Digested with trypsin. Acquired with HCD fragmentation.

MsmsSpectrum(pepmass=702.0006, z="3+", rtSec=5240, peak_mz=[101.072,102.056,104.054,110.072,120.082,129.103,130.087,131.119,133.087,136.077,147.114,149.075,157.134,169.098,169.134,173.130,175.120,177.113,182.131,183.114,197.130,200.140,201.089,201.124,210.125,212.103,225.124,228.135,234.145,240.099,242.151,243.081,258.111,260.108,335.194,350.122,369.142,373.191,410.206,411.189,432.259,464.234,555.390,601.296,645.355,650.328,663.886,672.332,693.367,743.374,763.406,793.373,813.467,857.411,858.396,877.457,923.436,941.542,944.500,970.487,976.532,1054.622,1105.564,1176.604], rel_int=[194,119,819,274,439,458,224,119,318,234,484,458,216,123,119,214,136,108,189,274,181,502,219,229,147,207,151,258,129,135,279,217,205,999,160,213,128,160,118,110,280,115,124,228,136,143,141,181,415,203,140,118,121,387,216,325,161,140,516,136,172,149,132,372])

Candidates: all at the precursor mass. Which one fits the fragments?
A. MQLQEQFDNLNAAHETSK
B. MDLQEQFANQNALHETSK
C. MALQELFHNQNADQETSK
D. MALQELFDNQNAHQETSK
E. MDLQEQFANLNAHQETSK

A

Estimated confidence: confident, 99%
Assigned peaks: 260.108 = b2, 104.054 = M immonium, 147.114 = y1, 129.103 = y1-H2O, 120.082 = F immonium, 857.411 = y8, 110.072 = H immonium, 601.296 = y5, 130.087 = y1-NH3, 243.081 = b2-NH3, 743.374 = y7, 101.072 = Q immonium, 672.332 = y6, 373.191 = b3, 335.194 = y3, 970.487 = y9, 234.145 = y2, 102.056 = E immonium, 793.373 = y14-H2O++, 464.234 = y4